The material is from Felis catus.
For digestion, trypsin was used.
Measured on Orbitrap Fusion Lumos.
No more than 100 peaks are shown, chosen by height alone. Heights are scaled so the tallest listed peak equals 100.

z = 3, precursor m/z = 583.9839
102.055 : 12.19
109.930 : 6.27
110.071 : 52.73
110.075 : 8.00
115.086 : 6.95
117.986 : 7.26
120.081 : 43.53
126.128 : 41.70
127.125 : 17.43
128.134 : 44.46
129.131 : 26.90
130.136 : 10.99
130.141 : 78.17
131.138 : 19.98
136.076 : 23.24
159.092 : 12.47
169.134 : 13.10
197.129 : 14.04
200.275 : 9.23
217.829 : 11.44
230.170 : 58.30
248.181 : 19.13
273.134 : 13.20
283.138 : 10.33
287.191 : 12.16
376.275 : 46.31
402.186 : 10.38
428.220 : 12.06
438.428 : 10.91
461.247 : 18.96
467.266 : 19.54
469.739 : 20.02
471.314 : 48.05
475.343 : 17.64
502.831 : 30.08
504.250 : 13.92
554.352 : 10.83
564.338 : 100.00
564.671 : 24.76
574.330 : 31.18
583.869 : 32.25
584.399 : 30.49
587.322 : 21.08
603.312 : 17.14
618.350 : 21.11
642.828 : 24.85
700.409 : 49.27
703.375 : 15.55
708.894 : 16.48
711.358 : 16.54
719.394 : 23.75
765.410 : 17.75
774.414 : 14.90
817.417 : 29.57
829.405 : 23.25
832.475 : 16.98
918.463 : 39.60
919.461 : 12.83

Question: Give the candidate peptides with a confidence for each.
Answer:
* (tmt)-QLM(ox)TLTNELSQAR [high, 99%]

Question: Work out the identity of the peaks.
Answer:
y4	461.247
y5	574.330
y6	703.375
y7	817.417
y8	918.463
b2	471.314
b3	618.350
b4	719.394
b5	832.475
b3-CH4SO	554.352
imm. E	102.055
whole tag	230.170
tag reporter	126.128
tag reporter	127.125
tag reporter	128.134
tag reporter	129.131
tag reporter	130.136
tag reporter	130.141
tag reporter	131.138
y8 13C	919.461

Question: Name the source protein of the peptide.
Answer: FERM domain-containing protein (EZR, A0ABI7YBG6), residues 530 to 542.

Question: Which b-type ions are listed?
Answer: b2, b3, b4 and b5.

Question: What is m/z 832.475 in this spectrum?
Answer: m/z 832.475 is b5: the first 5 residues (QLMTL), charge 1+.

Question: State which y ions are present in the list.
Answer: y4, y5, y6, y7 and y8.